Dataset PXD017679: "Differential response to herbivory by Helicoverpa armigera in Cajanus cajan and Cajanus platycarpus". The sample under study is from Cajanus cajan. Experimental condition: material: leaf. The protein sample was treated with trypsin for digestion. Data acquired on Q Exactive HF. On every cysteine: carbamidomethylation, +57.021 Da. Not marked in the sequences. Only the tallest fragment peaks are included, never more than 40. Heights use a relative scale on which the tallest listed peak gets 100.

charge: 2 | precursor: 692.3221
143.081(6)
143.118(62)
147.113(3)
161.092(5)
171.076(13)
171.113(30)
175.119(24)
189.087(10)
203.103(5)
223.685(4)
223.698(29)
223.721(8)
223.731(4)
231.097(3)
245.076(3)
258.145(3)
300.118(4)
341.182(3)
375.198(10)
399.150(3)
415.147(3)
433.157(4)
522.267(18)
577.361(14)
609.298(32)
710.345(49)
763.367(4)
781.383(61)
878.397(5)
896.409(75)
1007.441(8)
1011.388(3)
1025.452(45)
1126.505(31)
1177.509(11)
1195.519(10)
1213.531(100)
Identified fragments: 175.119 [y1 +R], 375.198 [y3 +AE], 522.267 [y4 +F], 609.298 [y5 +S], 710.345 [y6 +T], 781.383 [y7 +A], 896.409 [y8 +D], 1025.452 [y9 +E], 1126.505 [y10 +T], 1213.531 [y11 +S], 171.113 [b2 +AV], 258.145 [b3 +S], 763.367 [y7-H2O], 878.397 [y8-H2O], 1007.441 [y9-H2O], 1195.519 [y11-H2O], 341.182 [b4-H2O], 143.118 [a2], 161.092 [internal ST-CO], 171.076 [internal ST-H2O], 189.087 [internal ST], 203.103 [internal TE-CO], 231.097 [internal TE], 245.076 [internal ED], 433.157 [internal STED]
Candidate peptides:
  AVSTEDATSFAER | high
Formula: C57H90N16O24
Monoisotopic mass: 1382.6314 Da
Error: -1.3 ppm
Explained intensity: 87%
Bonds covered: 10 of 12
From protein: Ras-related protein Rab11B (KK1_045615, A0A151QT79)
Location: 135-147
Protein's organism: Cajanus cajan
Neutral mass: 1382.630 Da